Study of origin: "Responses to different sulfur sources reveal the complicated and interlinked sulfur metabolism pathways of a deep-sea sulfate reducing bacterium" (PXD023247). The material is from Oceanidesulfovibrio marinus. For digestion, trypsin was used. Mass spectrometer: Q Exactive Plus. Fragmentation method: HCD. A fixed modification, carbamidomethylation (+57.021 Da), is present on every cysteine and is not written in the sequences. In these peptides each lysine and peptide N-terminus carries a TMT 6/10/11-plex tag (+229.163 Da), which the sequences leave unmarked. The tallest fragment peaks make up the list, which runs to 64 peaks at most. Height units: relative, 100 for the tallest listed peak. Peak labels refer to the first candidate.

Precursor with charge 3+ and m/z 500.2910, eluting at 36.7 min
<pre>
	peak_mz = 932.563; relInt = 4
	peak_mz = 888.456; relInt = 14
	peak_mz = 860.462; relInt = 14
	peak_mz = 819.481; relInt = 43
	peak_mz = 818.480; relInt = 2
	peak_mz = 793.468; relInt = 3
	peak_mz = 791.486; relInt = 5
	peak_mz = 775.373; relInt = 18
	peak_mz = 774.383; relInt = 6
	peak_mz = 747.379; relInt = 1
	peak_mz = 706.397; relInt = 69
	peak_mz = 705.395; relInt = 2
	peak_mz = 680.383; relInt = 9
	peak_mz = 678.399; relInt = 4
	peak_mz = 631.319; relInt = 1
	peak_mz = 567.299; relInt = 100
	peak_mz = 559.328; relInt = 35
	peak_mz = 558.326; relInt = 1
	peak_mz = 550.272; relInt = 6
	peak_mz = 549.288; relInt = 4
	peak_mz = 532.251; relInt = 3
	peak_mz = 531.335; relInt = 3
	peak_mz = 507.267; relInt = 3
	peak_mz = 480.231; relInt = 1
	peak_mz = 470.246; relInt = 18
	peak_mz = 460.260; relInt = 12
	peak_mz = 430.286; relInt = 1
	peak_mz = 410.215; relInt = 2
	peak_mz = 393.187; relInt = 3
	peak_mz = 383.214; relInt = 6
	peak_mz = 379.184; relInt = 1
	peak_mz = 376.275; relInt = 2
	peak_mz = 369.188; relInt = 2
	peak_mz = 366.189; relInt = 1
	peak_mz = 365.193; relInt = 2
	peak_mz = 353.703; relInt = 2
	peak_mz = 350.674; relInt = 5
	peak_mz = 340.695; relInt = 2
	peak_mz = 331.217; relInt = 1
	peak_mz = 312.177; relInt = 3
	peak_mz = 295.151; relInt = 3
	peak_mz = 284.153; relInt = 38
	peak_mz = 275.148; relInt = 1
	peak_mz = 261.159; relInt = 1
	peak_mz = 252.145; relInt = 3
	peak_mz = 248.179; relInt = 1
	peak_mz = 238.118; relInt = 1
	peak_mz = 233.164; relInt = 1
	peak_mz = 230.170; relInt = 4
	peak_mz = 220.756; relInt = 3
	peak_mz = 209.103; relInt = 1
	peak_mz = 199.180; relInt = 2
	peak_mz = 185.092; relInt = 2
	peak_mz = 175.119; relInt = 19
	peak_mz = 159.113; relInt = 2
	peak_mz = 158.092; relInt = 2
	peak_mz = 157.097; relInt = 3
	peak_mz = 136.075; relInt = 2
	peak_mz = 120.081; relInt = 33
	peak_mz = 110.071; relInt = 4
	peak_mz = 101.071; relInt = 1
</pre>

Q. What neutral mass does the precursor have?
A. It is 1497.851 Da, since (m/z − 1.00728) × 3 gives that value.

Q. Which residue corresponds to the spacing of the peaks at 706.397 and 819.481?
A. The peaks are 113.084 apart, matching leucine or isoleucine (L/I) with residue mass 113.084.

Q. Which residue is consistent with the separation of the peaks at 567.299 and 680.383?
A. They sit 113.084 apart, and that matches leucine or isoleucine (L/I) (residue mass 113.084).

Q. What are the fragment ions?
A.
y1	175.12
y2	312.18
y3	383.21
y4	470.25
y5	567.30
y5^2	284.15
y6	680.38
y6^2	340.70
y7	793.47
b1	331.22
b2	460.26
b3	559.33
b4	706.40
b5	819.48
b6	932.56
y1-NH3	158.09
y2-NH3	295.15
y3-NH3	366.19
y5-H2O	549.29
y5-NH3	550.27
y5-H2O^2	275.15
a3	531.34
a4	678.40
a5	791.49
internal PS-CO	157.10
internal PS	185.09
internal AH	209.10
internal FL-CO	233.16
internal FL	261.16
internal PSAH	393.19
imm. H	110.07
imm. F	120.08
intact tag	230.17

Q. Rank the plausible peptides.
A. TEVFLLPSAHR [0.99]